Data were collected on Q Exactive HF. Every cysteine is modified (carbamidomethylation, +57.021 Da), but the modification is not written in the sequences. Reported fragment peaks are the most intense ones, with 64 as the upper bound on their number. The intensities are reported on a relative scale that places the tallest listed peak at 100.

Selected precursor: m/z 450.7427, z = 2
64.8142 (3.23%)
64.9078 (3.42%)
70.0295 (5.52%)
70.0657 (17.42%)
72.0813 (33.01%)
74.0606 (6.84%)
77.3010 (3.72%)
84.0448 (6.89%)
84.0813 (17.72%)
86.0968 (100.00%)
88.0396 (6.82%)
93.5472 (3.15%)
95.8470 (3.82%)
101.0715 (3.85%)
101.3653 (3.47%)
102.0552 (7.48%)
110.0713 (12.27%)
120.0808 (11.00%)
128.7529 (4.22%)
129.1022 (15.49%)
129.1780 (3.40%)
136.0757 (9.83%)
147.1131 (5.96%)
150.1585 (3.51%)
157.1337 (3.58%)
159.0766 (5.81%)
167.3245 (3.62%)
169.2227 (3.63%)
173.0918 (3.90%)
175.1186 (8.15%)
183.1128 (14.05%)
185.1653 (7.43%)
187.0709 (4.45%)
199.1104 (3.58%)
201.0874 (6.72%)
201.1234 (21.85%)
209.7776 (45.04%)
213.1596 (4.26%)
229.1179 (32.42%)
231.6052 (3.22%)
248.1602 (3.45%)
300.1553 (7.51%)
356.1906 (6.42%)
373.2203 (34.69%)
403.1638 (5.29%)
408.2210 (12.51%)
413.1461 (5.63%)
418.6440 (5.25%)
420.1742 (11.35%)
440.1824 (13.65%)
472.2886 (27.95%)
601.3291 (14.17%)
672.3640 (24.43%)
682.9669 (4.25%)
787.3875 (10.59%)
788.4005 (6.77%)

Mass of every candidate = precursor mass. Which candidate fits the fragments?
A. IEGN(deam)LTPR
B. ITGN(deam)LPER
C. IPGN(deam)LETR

Answer A: IEGN(deam)LTPR.

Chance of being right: 0.98
Matched peaks:
70.0657: Imm-P
74.0606: Imm-T
84.0448: Imm-E-H2O
86.0968: Imm-L/I
102.0552: Imm-E
175.1186: y1
300.1553: b3
356.1906: y3-NH3
373.2203: y3
601.3291: y5
787.3875: y7
788.4005: y7 13C